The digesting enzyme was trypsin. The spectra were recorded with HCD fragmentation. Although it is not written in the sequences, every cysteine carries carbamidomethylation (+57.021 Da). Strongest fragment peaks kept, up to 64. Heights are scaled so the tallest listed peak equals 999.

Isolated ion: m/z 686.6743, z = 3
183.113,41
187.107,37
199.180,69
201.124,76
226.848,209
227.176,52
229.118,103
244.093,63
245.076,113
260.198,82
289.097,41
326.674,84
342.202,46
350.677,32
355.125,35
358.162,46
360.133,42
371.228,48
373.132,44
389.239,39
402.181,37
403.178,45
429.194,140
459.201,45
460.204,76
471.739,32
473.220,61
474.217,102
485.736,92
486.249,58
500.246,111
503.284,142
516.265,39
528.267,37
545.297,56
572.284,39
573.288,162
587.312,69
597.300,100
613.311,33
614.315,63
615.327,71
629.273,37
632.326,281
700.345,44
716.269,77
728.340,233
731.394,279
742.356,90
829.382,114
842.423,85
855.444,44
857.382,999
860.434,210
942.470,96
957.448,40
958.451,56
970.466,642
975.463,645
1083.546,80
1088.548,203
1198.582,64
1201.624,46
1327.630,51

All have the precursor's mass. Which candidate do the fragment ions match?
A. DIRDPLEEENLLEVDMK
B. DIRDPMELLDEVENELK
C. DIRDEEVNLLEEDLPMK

B
Compare the matched b and y ions: 3 for A, 20 for B and 5 for C.

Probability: 99%
Interpreted peaks: 260.198 y(2) | 389.239 y(3) | 503.284 y(4) | 632.326 y(5) | 731.394 y(6) | 860.434 y(7) | 975.463 y(8) | 1088.548 y(9) | 1201.624 y(10) | 229.118 b(2) | 500.246 b(4) | 597.300 b(5) | 728.340 b(6) | 857.382 b(7) | 429.194 b(7)++ | 970.466 b(8) | 485.736 b(8)++ | 1083.546 b(9) | 1198.582 b(10) | 1327.630 b(11) | 371.228 y(3)-H2O | 614.315 y(5)-H2O | 842.423 y(7)-H2O | 957.448 y(8)-H2O | 201.124 a(2) | 700.345 a(6) | 829.382 a(7) | 942.470 a(8) | 199.180 int LL-CO | 227.176 int LL | 244.093 int EN | 245.076 int DE | 342.202 int LLD | 358.162 int LDE